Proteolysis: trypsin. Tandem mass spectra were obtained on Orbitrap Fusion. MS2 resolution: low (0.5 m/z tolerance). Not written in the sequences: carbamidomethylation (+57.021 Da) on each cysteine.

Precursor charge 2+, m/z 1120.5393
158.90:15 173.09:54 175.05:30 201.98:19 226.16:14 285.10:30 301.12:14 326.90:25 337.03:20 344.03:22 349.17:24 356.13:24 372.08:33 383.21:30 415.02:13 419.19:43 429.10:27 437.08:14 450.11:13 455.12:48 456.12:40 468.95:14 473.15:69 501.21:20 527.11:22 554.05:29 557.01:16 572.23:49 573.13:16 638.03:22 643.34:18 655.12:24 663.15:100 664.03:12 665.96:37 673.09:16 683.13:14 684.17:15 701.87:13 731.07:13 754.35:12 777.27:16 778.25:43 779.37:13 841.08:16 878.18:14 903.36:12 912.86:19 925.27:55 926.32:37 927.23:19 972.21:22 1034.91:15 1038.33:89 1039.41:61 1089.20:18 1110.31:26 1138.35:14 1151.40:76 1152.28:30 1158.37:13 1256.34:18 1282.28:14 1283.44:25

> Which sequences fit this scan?
- TVSNAVEAWMLLFDDEMLR	99%

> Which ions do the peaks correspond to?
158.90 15 immonium W
173.09 54 a2
175.05 30 y1
201.98 19 ?
226.16 14 ?
285.10 30 ?
301.12 14 ?
326.90 25 ?
337.03 20 ?
344.03 22 ?
349.17 24 ?
356.13 24 ?
372.08 33 ?
383.21 30 ?
415.02 13 ?
419.19 43 y3
429.10 27 ?
437.08 14 ?
450.11 13 ?
455.12 48 b5-H2O
456.12 40 ?
468.95 14 ?
473.15 69 b5
501.21 20 ?
527.11 22 ?
554.05 29 ?
557.01 16 ?
572.23 49 b6
573.13 16 b6 isotope
638.03 22 ?
643.34 18 ?
655.12 24 ?
663.15 100 y5
664.03 12 y5 isotope
665.96 37 ?
673.09 16 ?
683.13 14 ?
684.17 15 b7-NH3
701.87 13 ?
731.07 13 ?
754.35 12 b8-H2O
777.27 16 ?
778.25 43 y6
779.37 13 y6 isotope
841.08 16 ?
878.18 14 ?
903.36 12 ?
912.86 19 ?
925.27 55 y7
926.32 37 y7 isotope
927.23 19 ?
972.21 22 ?
1034.91 15 ?
1038.33 89 y8
1039.41 61 y8 isotope
1089.20 18 ?
1110.31 26 ?
1138.35 14 ?
1151.40 76 y9
1152.28 30 y9 isotope
1158.37 13 ?
1256.34 18 ?
1282.28 14 ?
1283.44 25 ?

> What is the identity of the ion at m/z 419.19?
The m/z 419.19 peak is y3, meaning the last 3 residues (MLR), charge 1+.

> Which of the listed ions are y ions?
y1, y3, y5, y6, y7, y8 and y9.